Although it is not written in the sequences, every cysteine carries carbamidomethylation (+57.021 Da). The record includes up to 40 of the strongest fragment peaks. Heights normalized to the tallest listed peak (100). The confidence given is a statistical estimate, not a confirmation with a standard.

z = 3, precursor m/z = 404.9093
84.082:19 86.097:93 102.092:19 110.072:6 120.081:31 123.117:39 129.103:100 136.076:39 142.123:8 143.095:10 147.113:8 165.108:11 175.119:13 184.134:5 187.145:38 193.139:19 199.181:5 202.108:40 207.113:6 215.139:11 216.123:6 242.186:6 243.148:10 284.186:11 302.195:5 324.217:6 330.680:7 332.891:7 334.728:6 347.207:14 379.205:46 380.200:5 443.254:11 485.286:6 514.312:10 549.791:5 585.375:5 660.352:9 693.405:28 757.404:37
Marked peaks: {"86.10": "immonium L/I", "379.21": "y6²⁺", "187.15": "a2", "757.40": "y6", "693.41": "y6-CH4SO", "84.08": "immonium K-NH3", "347.21": "y6-CH4SO²⁺", "175.12": "y1", "443.25": "y7²⁺", "215.14": "b2", "660.35": "y5", "330.68": "y5²⁺"}
Sequence: ITLKPPQLM[+15.9949]R
Chance of being right: 99%
Mods: oxidation on M9
Calculated monoisotopic mass: 1211.7060 Da
Precursor error: +0.0 ppm
Matched intensity: 43%
From protein: Eukaryotic initiation factor 2 beta subunit (EIF2beta, D7G233)
Location: 98-107
Species: Ectocarpus siliculosus
Precursor neutral mass: 1211.706 Da
Residues the ladder does not order: I1-T2, P6-M9

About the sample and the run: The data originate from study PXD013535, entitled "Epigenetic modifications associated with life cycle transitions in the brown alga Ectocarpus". The sample was obtained from Ectocarpus siliculosus. Recorded for this sample: strain: Ec32; material: histones from isolated nuclei; extract: acid-extracted histones, SDS-PAGE gel band, protease digest. Peptides were produced with trypsin as the protease. Spectra were acquired by HCD fragmentation; the instrument was Q Exactive HF-X.